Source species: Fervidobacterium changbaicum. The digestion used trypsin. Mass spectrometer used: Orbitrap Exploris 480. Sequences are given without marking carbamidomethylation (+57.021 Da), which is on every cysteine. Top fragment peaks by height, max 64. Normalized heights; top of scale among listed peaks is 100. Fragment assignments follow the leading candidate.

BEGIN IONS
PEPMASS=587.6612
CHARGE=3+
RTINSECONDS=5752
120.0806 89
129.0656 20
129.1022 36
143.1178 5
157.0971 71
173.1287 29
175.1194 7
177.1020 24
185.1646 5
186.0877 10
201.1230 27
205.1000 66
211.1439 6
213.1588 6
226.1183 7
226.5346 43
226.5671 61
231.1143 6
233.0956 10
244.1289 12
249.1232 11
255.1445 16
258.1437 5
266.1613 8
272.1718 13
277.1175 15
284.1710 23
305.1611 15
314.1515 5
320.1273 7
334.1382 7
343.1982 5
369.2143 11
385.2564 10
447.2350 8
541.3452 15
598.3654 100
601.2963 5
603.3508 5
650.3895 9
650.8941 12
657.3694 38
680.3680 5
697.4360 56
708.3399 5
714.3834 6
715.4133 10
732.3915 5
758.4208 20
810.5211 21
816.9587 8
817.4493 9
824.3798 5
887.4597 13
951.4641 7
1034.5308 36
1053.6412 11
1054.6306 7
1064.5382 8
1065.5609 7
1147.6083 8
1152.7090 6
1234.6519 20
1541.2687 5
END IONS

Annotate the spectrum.
120.0806 immonium F
129.0656 b2
175.1194 y1
186.0877 b3
255.1445 y2-NH3
272.1718 y2
334.1382 int. GFE
343.1982 int. VDK
385.2564 y3
541.3452 y5
598.3654 y6
650.3895 y12²⁺
650.8941 y12²⁺ M+1
697.4360 y7
708.3399 b7
810.5211 y8
816.9587 y15²⁺
951.4641 b9
1053.6412 y10
1064.5382 b10
1152.7090 y11

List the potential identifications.
GAGFEFVDKIVGGVIPR, probability 0.99